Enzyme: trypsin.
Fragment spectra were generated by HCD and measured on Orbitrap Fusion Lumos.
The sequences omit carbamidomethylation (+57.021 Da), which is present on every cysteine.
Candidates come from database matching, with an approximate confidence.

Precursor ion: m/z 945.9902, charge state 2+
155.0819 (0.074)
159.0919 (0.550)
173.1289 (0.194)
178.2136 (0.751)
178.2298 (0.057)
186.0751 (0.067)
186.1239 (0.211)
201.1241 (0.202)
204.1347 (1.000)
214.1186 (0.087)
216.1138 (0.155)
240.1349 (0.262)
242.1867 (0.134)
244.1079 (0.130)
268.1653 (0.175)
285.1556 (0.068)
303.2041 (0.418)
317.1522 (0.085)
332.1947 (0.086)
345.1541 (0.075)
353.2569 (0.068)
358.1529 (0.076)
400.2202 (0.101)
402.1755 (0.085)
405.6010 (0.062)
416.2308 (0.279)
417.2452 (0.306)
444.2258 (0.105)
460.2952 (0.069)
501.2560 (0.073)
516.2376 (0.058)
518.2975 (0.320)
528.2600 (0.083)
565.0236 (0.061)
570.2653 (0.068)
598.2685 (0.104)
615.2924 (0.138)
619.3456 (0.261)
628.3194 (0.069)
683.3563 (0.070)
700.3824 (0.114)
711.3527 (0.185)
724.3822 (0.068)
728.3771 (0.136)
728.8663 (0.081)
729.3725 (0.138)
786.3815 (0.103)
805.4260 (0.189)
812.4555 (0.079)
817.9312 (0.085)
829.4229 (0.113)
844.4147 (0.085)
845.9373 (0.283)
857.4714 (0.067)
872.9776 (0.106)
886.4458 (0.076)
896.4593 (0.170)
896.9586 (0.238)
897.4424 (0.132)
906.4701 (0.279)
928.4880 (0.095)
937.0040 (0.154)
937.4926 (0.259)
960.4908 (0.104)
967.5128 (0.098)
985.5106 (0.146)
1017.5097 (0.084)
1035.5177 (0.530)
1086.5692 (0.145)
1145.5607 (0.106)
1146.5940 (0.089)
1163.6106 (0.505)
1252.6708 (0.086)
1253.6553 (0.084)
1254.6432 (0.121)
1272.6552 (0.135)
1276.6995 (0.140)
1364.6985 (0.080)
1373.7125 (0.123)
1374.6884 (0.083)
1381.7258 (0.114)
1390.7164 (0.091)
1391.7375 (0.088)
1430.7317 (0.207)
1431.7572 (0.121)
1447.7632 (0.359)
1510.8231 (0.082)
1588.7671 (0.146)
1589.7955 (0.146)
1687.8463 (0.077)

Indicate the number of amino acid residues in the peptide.
Residue count: 17.

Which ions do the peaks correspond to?
159.0919 Imm-W, 173.1289 a2, 186.1239 y2-H2O, 201.1241 b2, 204.1347 y2, 214.1186 internal NV, 216.1138 internal GW-CO, 240.1349 b3-H2O, 242.1867 internal LK, 244.1079 internal GW, 285.1556 internal GNL, 303.2041 y3, 358.1529 internal WGN, 400.2202 y4-NH3, 416.2308 a4, 417.2452 y4, 444.2258 b4, 518.2975 y5, 598.2685 b6-NH3, 615.2924 b6, 619.3456 y6, 628.3194 b11-NH3 2+, 700.3824 a7, 711.3527 b7-NH3, 724.3822 y13 2+, 728.3771 b7, 728.8663 b13-H2O 2+, 729.3725 b13-H2O 2+ M+1, 786.3815 b14-NH3 2+, 805.4260 y7, 844.4147 b15 2+, 845.9373 y15 2+, 896.4593 y16 2+, 896.9586 y16 2+ M+1, 906.4701 y8, 937.4926 p-NH3 2+, 967.5128 b9-H2O, 985.5106 b9, 1017.5097 y9-H2O, 1035.5177 y9, 1086.5692 b10, 1146.5940 y10-NH3, 1163.6106 y10, 1254.6432 b11-H2O, 1272.6552 b11, 1276.6995 y11, 1373.7125 y12-NH3, 1390.7164 y12, 1430.7317 y13-NH3, 1447.7632 y13, 1588.7671 b14, 1687.8463 b15

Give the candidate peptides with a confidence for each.
VTGWGNLKETWTTNVGK
ID confidence: firm

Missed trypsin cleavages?
The number of missed sites is 1: after K8.

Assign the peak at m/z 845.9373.
That's y15 2+ at m/z 845.9373, in other words the last 15 residues (GWGNLKETWTTNVGK), charge 2+.